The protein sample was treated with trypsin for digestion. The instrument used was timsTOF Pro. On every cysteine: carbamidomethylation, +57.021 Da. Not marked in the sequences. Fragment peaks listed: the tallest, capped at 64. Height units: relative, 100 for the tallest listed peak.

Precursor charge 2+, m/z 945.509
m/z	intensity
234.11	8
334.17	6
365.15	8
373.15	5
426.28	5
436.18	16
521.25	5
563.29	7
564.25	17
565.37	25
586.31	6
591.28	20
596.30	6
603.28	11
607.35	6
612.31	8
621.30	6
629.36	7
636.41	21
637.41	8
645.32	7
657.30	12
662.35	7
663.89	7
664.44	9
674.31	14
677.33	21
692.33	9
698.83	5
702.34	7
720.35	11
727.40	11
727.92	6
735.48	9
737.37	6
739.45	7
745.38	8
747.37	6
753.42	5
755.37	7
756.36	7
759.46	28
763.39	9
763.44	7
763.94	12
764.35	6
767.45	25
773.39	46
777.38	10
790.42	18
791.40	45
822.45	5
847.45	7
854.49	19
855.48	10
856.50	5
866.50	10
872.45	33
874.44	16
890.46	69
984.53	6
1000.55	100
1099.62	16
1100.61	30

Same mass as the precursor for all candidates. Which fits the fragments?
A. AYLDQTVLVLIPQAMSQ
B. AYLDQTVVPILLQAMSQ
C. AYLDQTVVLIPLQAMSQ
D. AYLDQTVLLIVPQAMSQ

Option: B; peptide: AYLDQTVVPILLQAMSQ.

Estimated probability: 99%
Explained peaks: 234.11: y2+, 365.15: y3+, 436.18: y4+, 563.29: a5+, 564.25: y5+, 591.28: b5+, 636.41: internal PILLQA, 674.31: b6-H2O+, 677.33: y6+, 692.33: b6+, 773.39: b7-H2O+, 790.42: y7+, 791.40: b7+, 872.45: b8-H2O+, 890.46: b8+, 1000.55: y9+, 1099.62: y10+, 1100.61: b10+